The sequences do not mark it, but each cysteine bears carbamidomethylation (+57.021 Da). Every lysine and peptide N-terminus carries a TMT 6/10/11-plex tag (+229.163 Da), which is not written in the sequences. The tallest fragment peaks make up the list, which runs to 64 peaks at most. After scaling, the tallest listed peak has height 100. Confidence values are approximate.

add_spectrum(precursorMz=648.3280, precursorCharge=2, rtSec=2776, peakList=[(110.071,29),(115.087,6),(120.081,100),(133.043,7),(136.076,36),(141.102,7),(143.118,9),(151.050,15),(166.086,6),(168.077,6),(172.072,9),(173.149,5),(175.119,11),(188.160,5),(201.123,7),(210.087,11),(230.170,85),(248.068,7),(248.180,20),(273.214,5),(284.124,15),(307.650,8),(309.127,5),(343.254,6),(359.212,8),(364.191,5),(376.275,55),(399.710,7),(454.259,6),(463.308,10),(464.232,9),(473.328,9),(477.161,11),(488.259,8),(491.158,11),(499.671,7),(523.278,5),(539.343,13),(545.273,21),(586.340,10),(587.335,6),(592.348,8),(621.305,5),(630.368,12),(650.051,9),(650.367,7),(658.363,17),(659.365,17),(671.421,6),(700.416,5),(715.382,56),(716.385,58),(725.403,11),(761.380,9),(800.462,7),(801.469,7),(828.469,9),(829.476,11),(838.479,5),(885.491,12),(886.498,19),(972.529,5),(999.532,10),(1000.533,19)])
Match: EEGLGIGNMF - near certain
Modifications: only the fixed ones
Elemental formula: C54[13C]4H91N12[15N]O18S
Explained intensity: 36%
Taxon: Homo sapiens
Termini: one end was not made by the enzyme
Residues the ladder does not order: none
Assigned peaks: 120.081 is Imm-F, 166.086 is y1, 230.170 is intact tag, 359.212 is b1, 488.259 is b2, 545.273 is b3, 630.368 is a4, 658.363 is b4, 715.382 is b5, 828.469 is b6, 885.491 is b7, 999.532 is b8

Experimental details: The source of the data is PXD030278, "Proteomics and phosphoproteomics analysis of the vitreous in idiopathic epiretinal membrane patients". Species of origin: Homo sapiens. Experimental condition: material: vitreous humor. The peptides result from digestion with trypsin. Peptides were fragmented with HCD and the spectra were recorded on Orbitrap Exploris 480.